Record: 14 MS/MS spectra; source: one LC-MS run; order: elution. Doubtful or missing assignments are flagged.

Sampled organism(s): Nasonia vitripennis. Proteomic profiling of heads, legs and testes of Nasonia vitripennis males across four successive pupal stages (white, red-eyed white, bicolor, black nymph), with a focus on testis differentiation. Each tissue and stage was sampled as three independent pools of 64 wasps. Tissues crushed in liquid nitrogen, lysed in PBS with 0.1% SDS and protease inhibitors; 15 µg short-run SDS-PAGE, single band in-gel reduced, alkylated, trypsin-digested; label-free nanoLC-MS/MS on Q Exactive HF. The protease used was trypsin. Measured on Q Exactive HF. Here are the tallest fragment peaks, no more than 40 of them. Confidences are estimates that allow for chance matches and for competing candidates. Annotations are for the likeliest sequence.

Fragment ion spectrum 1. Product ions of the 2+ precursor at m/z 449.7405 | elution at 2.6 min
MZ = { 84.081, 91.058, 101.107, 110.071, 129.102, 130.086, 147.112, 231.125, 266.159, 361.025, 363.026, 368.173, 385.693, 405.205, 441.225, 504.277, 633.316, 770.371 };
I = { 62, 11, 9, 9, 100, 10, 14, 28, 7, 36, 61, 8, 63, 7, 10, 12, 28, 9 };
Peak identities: y(1) +K at 147.11 | y(4) +SGN at 405.21 | y(5) +V at 504.28 | y(6) +E at 633.32 | y(7) +H at 770.37 | y(7) 2+ at 385.69 | b(2) +KH at 266.16 | y(1)-H2O at 129.10 | y(1)-NH3 at 130.09 | b(7)-NH3 2+ at 368.17 | a(1) at 101.11 | prec-NH3 2+ at 441.23 | immonium K-NH3 at 84.08 | immonium H at 110.07
Leading candidate: KHEVSGNK - secure, 98%
Modified residues: none
Chemical formula: C37H63N13O13

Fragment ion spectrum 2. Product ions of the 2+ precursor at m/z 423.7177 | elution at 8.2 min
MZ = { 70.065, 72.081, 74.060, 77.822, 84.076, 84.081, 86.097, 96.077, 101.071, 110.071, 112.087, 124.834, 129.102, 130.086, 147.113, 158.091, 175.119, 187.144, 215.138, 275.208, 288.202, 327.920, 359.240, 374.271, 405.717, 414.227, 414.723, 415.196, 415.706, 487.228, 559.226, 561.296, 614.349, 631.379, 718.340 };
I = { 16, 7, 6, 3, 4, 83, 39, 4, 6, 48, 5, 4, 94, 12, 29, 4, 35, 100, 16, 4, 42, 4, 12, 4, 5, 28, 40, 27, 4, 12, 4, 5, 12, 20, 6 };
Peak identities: y(1) +R at 175.12 | y(2) +I at 288.20 | y(6) at 718.34 | b(5) at 559.23 | y(1)-NH3 at 158.09 | immonium K-NH3 at 84.08 | immonium L/I at 86.10 | immonium R-NH3 at 112.09
Leading candidate: KAEDDIR - uncertain, 50%; something unlisted - uncertain, 50%

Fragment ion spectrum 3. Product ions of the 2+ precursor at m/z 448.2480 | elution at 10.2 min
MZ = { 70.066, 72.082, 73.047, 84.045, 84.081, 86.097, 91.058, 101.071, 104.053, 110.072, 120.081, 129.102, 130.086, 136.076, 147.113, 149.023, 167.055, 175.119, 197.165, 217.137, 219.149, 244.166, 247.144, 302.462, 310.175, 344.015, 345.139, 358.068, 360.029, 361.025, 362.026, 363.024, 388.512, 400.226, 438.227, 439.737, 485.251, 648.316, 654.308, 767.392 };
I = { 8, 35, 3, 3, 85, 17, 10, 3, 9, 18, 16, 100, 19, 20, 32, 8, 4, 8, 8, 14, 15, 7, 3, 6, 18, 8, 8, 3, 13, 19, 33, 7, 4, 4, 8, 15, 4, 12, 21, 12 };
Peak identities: y(1) +K at 147.11 | y(2) +Y at 310.18 | y(5) +SQE at 654.31 | y(6) +L at 767.39 | y(1)-H2O at 129.10 | y(1)-NH3 at 130.09 | prec-NH3 2+ at 439.74 | internal-SQE at 345.14 | immonium E-H2O at 84.05 | immonium K-NH3 at 84.08 | immonium L/I at 86.10 | immonium Q at 101.07 | immonium Y at 136.08
Leading candidate: KLSQEYK - favoured, 75%; something unlisted - outside chance, 25%

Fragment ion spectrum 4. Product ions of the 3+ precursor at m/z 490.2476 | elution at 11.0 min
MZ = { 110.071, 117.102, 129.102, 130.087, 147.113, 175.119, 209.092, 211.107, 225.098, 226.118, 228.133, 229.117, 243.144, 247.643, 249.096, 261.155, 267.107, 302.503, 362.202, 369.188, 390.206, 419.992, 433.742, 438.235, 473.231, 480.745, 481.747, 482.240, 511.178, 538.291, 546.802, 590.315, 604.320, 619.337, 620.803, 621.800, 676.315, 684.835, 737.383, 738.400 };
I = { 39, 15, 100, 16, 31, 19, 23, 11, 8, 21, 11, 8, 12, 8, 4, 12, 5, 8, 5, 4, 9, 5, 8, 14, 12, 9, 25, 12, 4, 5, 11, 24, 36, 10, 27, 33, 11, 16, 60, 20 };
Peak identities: nothing assigned
Leading candidate: no peptide assigned

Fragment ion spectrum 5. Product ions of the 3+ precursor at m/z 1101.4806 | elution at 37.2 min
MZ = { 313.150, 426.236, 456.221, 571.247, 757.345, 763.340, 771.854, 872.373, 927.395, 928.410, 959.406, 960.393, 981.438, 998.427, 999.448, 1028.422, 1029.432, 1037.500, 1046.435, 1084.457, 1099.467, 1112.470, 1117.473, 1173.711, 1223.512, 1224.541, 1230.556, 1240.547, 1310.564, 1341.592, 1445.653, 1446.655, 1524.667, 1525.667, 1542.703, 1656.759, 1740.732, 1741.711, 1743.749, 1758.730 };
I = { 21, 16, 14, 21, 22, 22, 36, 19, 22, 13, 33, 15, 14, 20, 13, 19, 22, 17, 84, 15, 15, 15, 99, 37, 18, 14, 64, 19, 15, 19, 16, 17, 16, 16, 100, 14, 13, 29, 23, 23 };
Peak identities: nothing assigned
Leading candidate: none found

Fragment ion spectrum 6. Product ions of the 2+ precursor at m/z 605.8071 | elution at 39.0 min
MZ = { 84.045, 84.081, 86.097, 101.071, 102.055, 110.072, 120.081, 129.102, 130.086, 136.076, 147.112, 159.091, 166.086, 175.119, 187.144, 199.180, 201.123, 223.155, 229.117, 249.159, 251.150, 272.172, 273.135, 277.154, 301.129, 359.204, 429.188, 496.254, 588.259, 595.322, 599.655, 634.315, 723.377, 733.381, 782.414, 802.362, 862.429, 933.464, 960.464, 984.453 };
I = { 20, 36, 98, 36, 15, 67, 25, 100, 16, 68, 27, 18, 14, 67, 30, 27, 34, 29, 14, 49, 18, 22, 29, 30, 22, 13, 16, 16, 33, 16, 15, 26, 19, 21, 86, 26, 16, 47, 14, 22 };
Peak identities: y(1) +R at 175.12 | y(6) at 634.32 | y(7) +V at 733.38 | y(8) +E at 862.43 | y(9) +A at 933.46 | b(2) +YL at 277.15 | y(5)-H2O 2+ at 273.14 | a(2) at 249.16 | immonium E-H2O at 84.05 | immonium L/I at 86.10 | immonium E at 102.06 | immonium Y at 136.08
Leading candidate: YLAEVATGETR selected as M+1 - outside chance, 30%; NWQPNGPIER - outside chance, 15%; something unlisted - uncertain, 55%
More than one peptide fits the precursor and some of the fragments.
Another precursor seems to contribute: DITC[+57.0215]QVAYSR (2+, m/z 606.79): b(2) at 229.12 | y(4) at 496.25 | y(5) at 595.32 | y(6) at 723.38 | y(8) at 984.45

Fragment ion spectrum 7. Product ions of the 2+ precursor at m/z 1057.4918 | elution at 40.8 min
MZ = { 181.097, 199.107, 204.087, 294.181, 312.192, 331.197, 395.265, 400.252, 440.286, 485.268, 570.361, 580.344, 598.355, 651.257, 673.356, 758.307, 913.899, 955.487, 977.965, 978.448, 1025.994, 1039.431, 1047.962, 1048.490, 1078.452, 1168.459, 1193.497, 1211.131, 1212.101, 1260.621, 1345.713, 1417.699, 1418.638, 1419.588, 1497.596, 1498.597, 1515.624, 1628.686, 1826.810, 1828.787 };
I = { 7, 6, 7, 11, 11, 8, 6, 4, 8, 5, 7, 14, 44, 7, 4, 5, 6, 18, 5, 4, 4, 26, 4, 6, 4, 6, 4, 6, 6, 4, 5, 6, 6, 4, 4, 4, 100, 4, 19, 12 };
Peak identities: nothing assigned
Leading candidate: unassigned
A peptide near this m/z would explain some peaks: SAKPTIPSYEPYQC[+57.0215]C[+57.0215]PSK (2+, m/z 1056.99): y(3) at 331.20 | b(6) at 598.36 | y(5) at 651.26 | y(8) at 1039.43 | y(12) at 1515.62 | y(15) at 1826.81

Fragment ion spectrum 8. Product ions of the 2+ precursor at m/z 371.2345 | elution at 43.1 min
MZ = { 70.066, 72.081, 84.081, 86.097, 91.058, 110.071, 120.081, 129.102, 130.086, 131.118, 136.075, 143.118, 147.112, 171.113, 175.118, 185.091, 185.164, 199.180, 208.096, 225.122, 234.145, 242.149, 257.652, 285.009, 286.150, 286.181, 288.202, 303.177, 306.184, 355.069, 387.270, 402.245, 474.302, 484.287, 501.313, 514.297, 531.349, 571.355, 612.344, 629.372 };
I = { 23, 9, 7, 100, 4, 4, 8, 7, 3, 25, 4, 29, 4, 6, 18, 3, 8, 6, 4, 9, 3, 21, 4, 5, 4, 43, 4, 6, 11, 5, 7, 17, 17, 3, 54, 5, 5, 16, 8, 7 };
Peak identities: y(1) +R at 175.12 | y(2) +L at 288.20 | y(3) +V at 387.27 | y(4) +S at 474.30 | y(5) +P at 571.36 | y(5) 2+ at 286.18 | b(2) +GI at 171.11 | a(2) at 143.12 | internal-PS at 185.09 | immonium P at 70.07 | immonium V at 72.08 | immonium L/I at 86.10
Leading candidate: GIPSVLR - favoured, 80%; something unlisted - outside chance, 20%

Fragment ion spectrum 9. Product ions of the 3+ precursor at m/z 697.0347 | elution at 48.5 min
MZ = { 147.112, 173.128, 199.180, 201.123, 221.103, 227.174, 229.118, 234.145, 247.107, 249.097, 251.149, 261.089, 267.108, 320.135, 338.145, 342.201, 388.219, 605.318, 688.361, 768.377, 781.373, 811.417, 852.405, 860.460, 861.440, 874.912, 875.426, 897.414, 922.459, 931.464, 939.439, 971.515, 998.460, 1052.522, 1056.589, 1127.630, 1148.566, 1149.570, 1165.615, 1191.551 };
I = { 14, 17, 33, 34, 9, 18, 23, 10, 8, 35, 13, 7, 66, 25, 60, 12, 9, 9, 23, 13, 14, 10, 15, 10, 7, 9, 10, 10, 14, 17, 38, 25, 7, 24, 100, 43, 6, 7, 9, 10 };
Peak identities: nothing assigned
Leading candidate: not identified

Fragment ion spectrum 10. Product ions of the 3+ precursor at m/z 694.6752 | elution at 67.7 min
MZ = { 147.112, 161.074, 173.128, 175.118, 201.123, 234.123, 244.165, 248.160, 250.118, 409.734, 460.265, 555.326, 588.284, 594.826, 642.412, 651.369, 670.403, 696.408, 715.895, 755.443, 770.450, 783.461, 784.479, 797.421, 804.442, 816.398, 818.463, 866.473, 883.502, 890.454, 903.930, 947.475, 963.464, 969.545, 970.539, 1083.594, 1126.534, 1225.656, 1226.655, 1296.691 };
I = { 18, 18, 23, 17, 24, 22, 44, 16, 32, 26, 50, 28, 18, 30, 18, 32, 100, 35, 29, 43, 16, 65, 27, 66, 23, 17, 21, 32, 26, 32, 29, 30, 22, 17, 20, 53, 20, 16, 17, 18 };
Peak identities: y(1) +R at 175.12 | y(7) at 818.46 | y(7) 2+ at 409.73 | y(11) 2+ at 594.83 | y(12) 2+ +L at 651.37 | y(13) 2+ +E at 715.90 | y(14) 2+ +Y at 797.42 | y(16) 2+ +GE at 890.45 | y(17) 2+ +N at 947.48 | a(2) at 161.07
Leading candidate: GMNGEYELGVVDVPSGFRR - probable, 90%
Modified residues: none
Chemical formula: C90H140N26O29S
Another precursor seems to contribute: RFGVPIIADGGIQSIGHITK (3+, m/z 693.73): y(1) at 147.11 | y(2) at 248.16 | b(4) at 460.27 | y(5) at 555.33 | b(6) at 670.40 | y(7) at 755.44 | y(8) at 883.50 | b(9) at 969.55 | b(11) at 1083.59 | y(12) at 1225.66 | y(13) at 1296.69

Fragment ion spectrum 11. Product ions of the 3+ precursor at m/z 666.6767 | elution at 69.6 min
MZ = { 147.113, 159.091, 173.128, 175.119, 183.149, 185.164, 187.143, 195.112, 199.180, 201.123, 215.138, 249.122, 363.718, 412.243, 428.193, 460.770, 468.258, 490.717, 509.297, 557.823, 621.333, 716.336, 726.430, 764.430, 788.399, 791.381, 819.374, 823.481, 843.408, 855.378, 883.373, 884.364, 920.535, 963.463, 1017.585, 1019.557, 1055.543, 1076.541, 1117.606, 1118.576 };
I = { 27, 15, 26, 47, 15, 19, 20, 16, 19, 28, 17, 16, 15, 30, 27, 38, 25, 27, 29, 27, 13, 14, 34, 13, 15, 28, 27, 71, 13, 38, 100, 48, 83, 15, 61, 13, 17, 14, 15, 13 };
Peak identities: nothing assigned
Leading candidate: unidentified

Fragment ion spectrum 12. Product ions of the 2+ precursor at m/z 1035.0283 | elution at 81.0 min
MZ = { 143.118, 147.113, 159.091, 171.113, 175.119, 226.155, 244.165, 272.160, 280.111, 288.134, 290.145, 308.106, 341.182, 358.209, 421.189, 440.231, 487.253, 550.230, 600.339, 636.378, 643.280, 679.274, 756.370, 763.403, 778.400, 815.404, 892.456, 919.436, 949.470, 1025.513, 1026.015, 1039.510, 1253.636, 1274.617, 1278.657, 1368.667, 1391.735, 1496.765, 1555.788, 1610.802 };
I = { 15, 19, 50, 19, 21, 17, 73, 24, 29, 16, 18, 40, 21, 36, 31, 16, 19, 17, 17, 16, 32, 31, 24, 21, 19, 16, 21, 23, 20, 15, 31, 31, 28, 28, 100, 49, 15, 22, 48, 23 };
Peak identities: y(1) +K at 147.11 | y(2) +P at 244.17 | y(3) +N at 358.21 | y(4) +E at 487.25 | y(5) +L at 600.34 | y(6) +Y at 763.40 | y(8) +FE at 1039.51 | y(10) +TL at 1253.64 | y(11) +D at 1368.67 | y(12) +K at 1496.77 | y(13) +N at 1610.80 | y(15) 2+ +TW at 949.47 | b(2) +GI at 171.11 | b(3) +T at 272.16 | b(7) at 815.40 | y(2)-H2O at 226.16 | y(3)-NH3 at 341.18 | b(4)-H2O at 440.23 | a(2) at 143.12 | prec-H2O 2+ at 1025.51 | prec-NH3 2+ at 1026.02 | internal-TW at 288.13 | immonium W at 159.09
Leading candidate: GITWNKDTLFEYLENPK selected as M+1 - probable, 90%
Modified residues: none
Chemical formula: C96H142N22O29
Another precursor seems to contribute: C[+57.0215]FIEEIPDETTVIVNYK (2+, m/z 1035.52): b(2) at 308.11 | b(3) at 421.19 | b(4) at 550.23 | b(5) at 679.27 | y(11) at 1278.66 | y(12) at 1391.74

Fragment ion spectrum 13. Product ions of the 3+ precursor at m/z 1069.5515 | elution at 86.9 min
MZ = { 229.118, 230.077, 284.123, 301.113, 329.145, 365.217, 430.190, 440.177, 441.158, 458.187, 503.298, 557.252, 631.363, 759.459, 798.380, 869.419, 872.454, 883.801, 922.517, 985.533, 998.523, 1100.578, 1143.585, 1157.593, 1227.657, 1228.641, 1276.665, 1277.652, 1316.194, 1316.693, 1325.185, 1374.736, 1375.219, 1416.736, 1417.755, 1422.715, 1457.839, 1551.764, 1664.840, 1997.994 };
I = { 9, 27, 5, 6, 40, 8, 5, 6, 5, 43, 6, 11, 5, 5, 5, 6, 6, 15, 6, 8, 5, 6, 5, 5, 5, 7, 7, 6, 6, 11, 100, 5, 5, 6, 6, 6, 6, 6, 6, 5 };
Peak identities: nothing assigned
Leading candidate: unknown
A peptide near this m/z would explain some peaks: NDVEVPPAVSSLGYLLEEEELYKQGLWK (3+, m/z 1069.22): b(2) at 230.08 | b(3) at 329.15 | b(4) at 458.19 | y(4) at 503.30 | b(5) at 557.25 | y(7) at 922.52 | y(12) at 1551.76

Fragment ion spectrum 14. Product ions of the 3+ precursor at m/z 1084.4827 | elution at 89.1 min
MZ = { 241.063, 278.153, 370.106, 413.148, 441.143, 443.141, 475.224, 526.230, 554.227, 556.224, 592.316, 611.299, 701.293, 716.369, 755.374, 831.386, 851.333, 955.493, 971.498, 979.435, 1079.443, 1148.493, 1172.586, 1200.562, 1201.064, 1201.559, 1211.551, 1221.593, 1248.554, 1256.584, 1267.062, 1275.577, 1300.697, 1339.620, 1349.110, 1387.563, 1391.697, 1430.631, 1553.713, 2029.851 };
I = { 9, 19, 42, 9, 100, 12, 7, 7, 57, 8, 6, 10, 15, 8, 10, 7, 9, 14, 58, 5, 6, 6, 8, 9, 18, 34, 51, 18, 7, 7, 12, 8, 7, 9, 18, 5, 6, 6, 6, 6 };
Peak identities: nothing assigned
Leading candidate: unidentified